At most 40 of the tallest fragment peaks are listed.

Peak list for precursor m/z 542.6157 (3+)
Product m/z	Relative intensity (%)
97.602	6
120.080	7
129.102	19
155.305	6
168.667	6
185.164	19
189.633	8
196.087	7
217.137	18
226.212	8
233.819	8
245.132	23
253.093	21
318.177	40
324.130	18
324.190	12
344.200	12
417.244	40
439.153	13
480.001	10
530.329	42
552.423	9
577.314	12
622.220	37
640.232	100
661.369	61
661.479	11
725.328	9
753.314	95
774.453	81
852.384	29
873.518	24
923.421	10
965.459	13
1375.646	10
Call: DHTDANVVIMLVGNK, 99%
Elemental formula: C69H116N20O23S
Precursor mass error: +0.6 ppm
Matched intensity: 61%
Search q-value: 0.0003
Protein's organism: Arabidopsis thaliana
Precursor neutral mass: 1624.825 Da
Assignments:
318.177 → y3
417.244 → y4
530.329 → y5
661.369 → y6
774.453 → y7
873.518 → y8
253.093 → b2
753.314 → b7
852.384 → b8
965.459 → b9
129.102 → y1-H2O
217.137 → internal IM-CO
245.132 → internal IM
344.200 → internal VIM

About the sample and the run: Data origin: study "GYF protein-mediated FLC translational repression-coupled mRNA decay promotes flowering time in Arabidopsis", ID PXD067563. The analysed material came from Arabidopsis thaliana. Sample details: material: seedlings; time: 1 week old; genotype: gyf-1 complemented with pGYF1-GYF1-GFP; treatment: GFP-Trap pull-down; extract: GFP-Trap immunoprecipitate, on-bead digest. Digest: trypsin. The fragmentation method was HCD, and the measurements were made on Orbitrap Eclipse.